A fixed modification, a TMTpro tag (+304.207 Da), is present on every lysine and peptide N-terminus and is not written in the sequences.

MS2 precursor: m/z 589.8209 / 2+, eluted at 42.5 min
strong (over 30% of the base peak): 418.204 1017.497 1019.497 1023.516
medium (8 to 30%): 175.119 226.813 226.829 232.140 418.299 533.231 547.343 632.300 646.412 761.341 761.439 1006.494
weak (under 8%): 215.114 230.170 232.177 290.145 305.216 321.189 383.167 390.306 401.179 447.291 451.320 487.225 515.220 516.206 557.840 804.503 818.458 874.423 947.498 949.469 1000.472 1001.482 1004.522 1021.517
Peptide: LEVNEDR [0.99]
Modified residues: only the fixed ones
Chemical formula: C43[13C]7H84N12[15N]2O18
Calculated monoisotopic mass: 1177.6264 Da
Share of listed intensity explained: 27%
Annotation: 533.23 = y_4 | 547.34 = b_2 | 632.30 = y_5 | 418.30 = b_1 | 175.12 = y_1 | 646.41 = b_3 | 761.34 = y_6 | 305.22 = tag ion | 290.15 = y_2 | 515.22 = y_4-H2O | 390.31 = a_1 | 1004.52 = b_6 | 516.21 = y_4-NH3 | 401.18 = y_3-H2O

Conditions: The protein sample was treated with trypsin for digestion. These spectra were measured on Orbitrap Fusion Lumos.